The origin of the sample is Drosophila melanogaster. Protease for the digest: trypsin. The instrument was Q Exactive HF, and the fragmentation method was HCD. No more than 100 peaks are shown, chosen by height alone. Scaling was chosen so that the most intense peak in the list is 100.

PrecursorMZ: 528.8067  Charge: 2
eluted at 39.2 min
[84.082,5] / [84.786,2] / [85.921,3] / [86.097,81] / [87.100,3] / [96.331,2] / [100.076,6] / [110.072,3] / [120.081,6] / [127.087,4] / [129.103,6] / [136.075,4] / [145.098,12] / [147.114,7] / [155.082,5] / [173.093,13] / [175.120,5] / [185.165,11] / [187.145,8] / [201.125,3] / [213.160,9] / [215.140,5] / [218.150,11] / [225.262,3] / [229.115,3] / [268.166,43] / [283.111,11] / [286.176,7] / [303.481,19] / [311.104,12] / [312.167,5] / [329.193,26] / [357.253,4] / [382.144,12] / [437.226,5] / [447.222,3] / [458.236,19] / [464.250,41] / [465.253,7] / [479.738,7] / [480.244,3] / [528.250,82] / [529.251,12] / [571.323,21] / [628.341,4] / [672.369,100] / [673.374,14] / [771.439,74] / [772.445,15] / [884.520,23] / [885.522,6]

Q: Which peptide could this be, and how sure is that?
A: ATIVTIEGPR
Reliability: 99%

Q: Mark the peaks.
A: 86.097 = L/I immonium | 87.100 = L/I immonium isotope | 145.098 = a2+ | 155.082 = b2-H2O+ | 173.093 = b2+ | 175.120 = y1+ | 185.165 = IV-CO internal | 187.145 = TI-CO internal | 201.125 = VT internal | 213.160 = IV internal | 215.140 = TI internal | 268.166 = b3-H2O+ | 286.176 = b3+ | 312.167 = y3-NH3+ | 329.193 = y3+ | 458.236 = y4+ | 571.323 = y5+ | 672.369 = y6+ | 673.374 = y6+ isotope | 771.439 = y7+ | 772.445 = y7+ isotope | 884.520 = y8+ | 885.522 = y8+ isotope

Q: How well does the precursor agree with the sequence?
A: The error is +1.3 ppm, given a calculated m/z of 528.8060.